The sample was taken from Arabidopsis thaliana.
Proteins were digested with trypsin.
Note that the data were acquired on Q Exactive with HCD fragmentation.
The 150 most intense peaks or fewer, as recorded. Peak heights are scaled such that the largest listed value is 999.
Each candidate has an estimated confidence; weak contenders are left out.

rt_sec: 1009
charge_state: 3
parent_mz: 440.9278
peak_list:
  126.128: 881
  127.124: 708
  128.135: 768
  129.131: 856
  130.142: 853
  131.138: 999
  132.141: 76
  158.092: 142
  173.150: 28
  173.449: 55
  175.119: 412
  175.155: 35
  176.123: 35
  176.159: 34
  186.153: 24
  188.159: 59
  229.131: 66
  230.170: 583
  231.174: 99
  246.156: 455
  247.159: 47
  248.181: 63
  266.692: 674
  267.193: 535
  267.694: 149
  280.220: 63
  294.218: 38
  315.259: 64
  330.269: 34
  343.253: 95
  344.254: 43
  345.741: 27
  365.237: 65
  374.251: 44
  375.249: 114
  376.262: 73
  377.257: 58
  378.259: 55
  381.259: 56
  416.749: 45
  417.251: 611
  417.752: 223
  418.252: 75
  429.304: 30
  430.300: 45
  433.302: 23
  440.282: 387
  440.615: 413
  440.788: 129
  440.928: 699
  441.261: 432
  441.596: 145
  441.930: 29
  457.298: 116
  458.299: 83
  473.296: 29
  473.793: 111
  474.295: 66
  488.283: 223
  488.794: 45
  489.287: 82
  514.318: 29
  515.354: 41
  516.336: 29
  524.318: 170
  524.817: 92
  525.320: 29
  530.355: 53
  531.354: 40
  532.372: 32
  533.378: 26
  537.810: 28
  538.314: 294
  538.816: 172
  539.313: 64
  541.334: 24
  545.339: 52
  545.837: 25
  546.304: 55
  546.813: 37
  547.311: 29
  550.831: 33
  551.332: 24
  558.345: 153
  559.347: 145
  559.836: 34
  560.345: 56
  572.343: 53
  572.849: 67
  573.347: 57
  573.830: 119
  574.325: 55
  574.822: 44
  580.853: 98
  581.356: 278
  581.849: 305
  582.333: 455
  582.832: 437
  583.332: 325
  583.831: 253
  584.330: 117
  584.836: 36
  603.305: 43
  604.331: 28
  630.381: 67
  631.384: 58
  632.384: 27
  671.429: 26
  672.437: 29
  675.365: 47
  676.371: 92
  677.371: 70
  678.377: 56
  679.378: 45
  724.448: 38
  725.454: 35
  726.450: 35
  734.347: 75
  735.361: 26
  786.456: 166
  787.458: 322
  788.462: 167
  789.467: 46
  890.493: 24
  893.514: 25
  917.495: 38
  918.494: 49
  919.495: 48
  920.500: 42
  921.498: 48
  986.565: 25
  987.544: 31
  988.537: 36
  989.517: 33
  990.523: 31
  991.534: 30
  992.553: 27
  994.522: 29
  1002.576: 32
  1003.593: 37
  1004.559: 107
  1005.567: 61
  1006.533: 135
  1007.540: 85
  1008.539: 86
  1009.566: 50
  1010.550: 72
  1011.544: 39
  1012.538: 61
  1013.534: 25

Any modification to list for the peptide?
Yes, record a TMT 6/10/11-plex tag on the N-terminus and a TMT 6/10/11-plex tag on K1.

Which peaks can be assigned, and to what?
y1 +R 175.119; y2 +A 246.156; y4 +LE 488.283; y5 +D 603.305; y6 +M 734.347; b1++ +(+229.16)-K(+229.16) 294.218; b3++ +MD 417.251; b4++ +L 473.793; b5++ +E 538.314; b6++ +A 573.830; y1-NH3 158.092; y2-NH3 229.131; parent+++ 440.928; whole tag 230.170; tag reporter 126.128; tag reporter 127.124; tag reporter 128.135; tag reporter 129.131; tag reporter 130.142; tag reporter 131.138; tag reporter M+1 132.141; y1 M+1 176.123; whole tag M+1 231.174; y2 M+1 247.159; b3++ M+1 417.752; b3++ M+2 418.252; parent+++ M+1 441.261; parent+++ M+2 441.596; parent+++ M+3 441.930; b4++ M+1 474.295; y4 M+1 489.287; b5++ M+1 538.816; b5++ M+2 539.313

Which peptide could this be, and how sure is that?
{"(+229.16)-K(+229.16)MDLEAR": "very high"}

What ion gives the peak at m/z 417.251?
The ion b3++ accounts for m/z 417.251: the first 3 residues (KMD), charge 2+.

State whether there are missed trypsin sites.
1 found, after K1.